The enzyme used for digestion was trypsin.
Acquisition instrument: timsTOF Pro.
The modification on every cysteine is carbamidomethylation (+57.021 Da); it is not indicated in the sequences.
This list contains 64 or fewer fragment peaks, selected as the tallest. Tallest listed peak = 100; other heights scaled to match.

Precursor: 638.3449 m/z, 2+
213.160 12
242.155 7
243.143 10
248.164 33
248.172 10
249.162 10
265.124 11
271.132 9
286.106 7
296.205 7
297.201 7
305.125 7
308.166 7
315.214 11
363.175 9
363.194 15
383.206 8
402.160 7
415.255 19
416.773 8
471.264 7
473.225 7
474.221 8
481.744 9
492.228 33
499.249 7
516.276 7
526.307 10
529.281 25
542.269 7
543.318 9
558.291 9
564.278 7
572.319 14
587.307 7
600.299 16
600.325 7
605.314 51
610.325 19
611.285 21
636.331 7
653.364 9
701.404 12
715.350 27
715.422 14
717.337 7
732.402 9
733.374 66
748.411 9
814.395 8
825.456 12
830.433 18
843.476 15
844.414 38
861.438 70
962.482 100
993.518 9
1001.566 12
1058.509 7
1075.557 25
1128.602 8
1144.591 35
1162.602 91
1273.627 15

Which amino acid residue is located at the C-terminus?
Lysine, symbol K.

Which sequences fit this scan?
ISLTQQLEDTK
Confidence: high, 99%

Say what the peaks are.
y2+ 248.164, y3+ 363.194, y4+ 492.228, y5+ 605.314, y6+ 733.374, y7+ 861.438, y8+ 962.482, y8++ 481.744, y9+ 1075.557, y10+ 1162.602, b4+ 415.255, b5+ 543.318, y4-H2O+ 474.221, y5-H2O+ 587.307, y6-H2O+ 715.350, y7-NH3+ 844.414, y8-NH3++ 473.225, y9-H2O++ 529.281, y10-H2O+ 1144.591, b6-H2O+ 653.364, int QQLE 499.249

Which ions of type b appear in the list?
b4 and b5.

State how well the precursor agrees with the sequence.
The m/z should be 638.3432 in theory, so the error is +2.7 ppm.